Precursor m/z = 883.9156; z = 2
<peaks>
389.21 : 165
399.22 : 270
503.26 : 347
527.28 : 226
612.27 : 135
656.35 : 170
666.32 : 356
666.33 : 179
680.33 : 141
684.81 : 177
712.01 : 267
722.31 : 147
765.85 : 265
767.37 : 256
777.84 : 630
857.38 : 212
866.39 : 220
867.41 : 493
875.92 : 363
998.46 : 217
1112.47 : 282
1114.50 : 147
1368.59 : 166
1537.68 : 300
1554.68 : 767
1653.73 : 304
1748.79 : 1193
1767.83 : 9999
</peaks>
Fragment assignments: 389.21 (y3) | 399.22 (b4) | 503.26 (y4) | 527.28 (b5) | 612.27 (y10-NH3++) | 666.32 (y5) | 684.81 (y11++) | 767.37 (y6) | 777.84 (y13++) | 1112.47 (y9) | 1368.59 (y11) | 1554.68 (y13) | 1653.73 (y14)
First choice: IVGEQQDETTYNVDR 99%
Molecular formula: C73H115N21O30 | Backbone bonds with an ion: 9 of 14 | Order not fixed by the main ion series: G3-E4, D7-T9, V13-R15

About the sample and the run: Cleavage enzyme: trypsin. MS used: timsTOF HT.